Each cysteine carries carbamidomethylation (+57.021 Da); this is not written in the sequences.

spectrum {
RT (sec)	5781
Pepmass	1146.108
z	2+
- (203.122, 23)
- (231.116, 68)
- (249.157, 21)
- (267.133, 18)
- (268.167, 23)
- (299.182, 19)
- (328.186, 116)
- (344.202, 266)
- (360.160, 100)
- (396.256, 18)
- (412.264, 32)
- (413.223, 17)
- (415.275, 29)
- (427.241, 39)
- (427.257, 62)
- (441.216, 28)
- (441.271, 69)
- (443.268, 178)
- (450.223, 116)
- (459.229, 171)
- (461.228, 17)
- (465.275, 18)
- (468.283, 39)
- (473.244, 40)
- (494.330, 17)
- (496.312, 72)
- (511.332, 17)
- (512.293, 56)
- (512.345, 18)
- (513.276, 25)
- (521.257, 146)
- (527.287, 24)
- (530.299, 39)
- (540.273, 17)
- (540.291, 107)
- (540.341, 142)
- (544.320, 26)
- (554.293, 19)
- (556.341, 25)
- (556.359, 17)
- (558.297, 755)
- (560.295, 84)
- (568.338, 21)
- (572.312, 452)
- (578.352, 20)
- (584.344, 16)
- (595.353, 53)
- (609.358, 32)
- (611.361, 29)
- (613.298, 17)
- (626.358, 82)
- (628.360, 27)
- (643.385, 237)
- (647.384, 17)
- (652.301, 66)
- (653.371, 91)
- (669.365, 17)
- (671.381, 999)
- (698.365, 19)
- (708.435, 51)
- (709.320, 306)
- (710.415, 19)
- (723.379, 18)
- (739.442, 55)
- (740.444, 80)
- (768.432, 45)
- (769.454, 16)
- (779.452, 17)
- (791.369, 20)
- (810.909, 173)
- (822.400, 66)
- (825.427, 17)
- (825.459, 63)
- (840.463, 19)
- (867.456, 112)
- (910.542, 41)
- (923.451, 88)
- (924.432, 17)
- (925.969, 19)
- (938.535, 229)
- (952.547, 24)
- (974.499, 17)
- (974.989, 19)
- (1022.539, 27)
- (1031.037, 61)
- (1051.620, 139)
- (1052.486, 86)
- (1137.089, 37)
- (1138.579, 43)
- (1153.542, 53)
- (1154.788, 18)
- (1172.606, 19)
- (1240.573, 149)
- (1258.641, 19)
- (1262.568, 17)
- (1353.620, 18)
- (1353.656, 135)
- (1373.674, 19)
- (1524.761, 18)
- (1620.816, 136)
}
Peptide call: MVLVDLPGIISTETIGMASDTK (prob. 0.50); else MVLVDLPGIISTETLGMASDTK (prob. 0.50)
These differ only by I and L, which have the same mass.
Observed mass: 2290.201 Da
Labelled peaks (top candidate):
203.122  a(2)
231.116  b(2)
268.167  int LPG
328.186  int LVD
344.202  b(3)
415.275  a(4)
427.257  int VLVD
441.271  int LVDL
443.268  b(4)
450.223  y(4)
468.283  int PGIIS
521.257  y(5)
530.299  a(5)
540.291  b(5)-H2O
558.297  b(5)
643.385  a(6)
652.301  y(6)
653.371  b(6)-H2O
671.381  b(6)
709.320  y(7)
768.432  b(7)
810.909  y(16)^2+
822.400  y(8)
825.459  b(8)
867.456  y(17)^2+
910.542  a(9)
923.451  y(9)
938.535  b(9)
974.499  y(19)^2+
1022.539  y(20)-NH3^2+
1031.037  y(20)^2+
1051.620  b(10)
1052.486  y(10)
1137.089  prec-H2O^2+
1153.542  y(11)
1240.573  y(12)
1353.656  y(13)
1620.816  y(16)

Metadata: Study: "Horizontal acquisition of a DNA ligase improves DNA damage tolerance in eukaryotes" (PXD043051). Origin (species): Adineta vaga. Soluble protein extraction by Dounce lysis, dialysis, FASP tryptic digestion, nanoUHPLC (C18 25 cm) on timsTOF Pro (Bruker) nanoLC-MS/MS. Recorded for this sample: material: whole animal soluble protein extract. Digestion was done with trypsin. Mass spectrometer: timsTOF Pro.